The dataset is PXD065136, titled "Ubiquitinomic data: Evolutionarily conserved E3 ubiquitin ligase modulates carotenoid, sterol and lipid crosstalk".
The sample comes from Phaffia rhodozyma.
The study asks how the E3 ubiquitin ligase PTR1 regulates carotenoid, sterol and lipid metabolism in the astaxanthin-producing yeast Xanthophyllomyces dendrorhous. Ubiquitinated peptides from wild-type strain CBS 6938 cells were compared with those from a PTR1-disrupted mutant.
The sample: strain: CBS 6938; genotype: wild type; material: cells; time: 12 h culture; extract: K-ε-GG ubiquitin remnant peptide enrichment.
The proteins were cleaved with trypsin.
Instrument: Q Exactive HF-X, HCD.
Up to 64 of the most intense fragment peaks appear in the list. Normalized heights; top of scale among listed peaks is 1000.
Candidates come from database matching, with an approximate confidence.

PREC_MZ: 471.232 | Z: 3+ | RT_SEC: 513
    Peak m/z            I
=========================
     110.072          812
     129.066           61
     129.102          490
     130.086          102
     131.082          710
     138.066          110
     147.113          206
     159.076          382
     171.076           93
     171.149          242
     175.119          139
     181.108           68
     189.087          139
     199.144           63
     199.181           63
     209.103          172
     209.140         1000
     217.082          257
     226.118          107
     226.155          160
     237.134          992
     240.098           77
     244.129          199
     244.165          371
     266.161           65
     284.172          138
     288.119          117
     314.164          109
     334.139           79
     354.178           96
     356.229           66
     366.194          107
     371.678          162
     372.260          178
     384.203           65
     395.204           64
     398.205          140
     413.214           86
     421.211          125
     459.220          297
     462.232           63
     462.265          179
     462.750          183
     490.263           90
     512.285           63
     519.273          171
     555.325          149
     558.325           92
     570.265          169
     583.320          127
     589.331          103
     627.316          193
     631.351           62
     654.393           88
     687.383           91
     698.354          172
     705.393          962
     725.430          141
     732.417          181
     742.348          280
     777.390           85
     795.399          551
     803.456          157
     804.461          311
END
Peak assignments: y1 (147.113); y2 (284.172); y3 (413.214); y4 (512.285); y5 (583.320); y6 (698.354); y7 (795.399); y7^2 (398.205); y8^2 (519.273); y10^2 (627.316); b2 (159.076); y1-H2O (129.102); y1-NH3 (130.086); y2-H2O (266.161); y3-H2O (395.204); y7-H2O (777.390); a2 (131.082); int ASE (288.119); int SEK(gg) (459.220); imm H (110.072)
Match: SASEK(gg)PDAVEHK
Assignment confidence: almost certain
Other possibilities: n/a
Formula: C58H94N18O23; Calculated monoisotopic mass: 1410.6739 Da; Explained intensity: 37%; Bonds covered: 9 of 11; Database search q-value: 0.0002; Protein match: Predicted transporter (Major facilitator superfamily) (A0A0F7SRL0); Location: 522-533; Protein's organism: Phaffia rhodozyma; Neutral mass: 1410.674 Da; Order not shown by the fragments: S1-A2, S3-E4
Probably mixed in: HVFADKPK (2+), giving b2 (237.134); y2 (244.165); y3 (372.260); b3 (384.203); y5 (558.325); b5 (570.265); y6 (705.393); y7 (804.461)